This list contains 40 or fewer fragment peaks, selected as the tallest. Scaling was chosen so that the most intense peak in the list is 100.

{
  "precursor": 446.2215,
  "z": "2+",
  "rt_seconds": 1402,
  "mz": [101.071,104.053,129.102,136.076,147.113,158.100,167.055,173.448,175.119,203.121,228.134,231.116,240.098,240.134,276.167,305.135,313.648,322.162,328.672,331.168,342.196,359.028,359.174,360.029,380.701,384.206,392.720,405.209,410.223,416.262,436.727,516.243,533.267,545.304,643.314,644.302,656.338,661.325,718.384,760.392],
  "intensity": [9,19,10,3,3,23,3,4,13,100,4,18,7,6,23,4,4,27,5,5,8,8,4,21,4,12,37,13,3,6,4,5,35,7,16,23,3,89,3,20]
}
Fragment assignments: 203.121: a(2)+, 661.325: y(5)+, 533.267: y(4)+, 322.162: y(5)-H2O++, 276.167: y(2)+, 644.302: y(5)-NH3+, 760.392: y(6)+, 104.053: M immonium, 231.116: b(2)+, 643.314: y(5)-H2O+, 175.119: y(1)+, 405.209: y(3)+, 101.071: Q immonium, 331.168: y(5)++, 516.243: y(4)-NH3+, 228.134: VQ internal, 359.174: b(3)+, 380.701: y(6)++
Best hit: MVQQETR, 99%
PTMs: none; Chemical formula: C35H62N12O13S; Precursor error: +0.5 ppm; Share of listed intensity explained: 70%; Bonds covered: 6 of 6

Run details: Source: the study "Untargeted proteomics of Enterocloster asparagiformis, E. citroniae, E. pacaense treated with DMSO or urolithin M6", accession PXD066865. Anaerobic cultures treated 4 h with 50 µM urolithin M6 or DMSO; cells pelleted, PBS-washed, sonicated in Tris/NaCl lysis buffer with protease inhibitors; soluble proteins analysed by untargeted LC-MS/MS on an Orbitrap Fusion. Sample conditions: material: cell lysate; treatment: vehicle (DMSO); time: 4 h. The sample was digested using trypsin. Mass spectrometer: Orbitrap Fusion.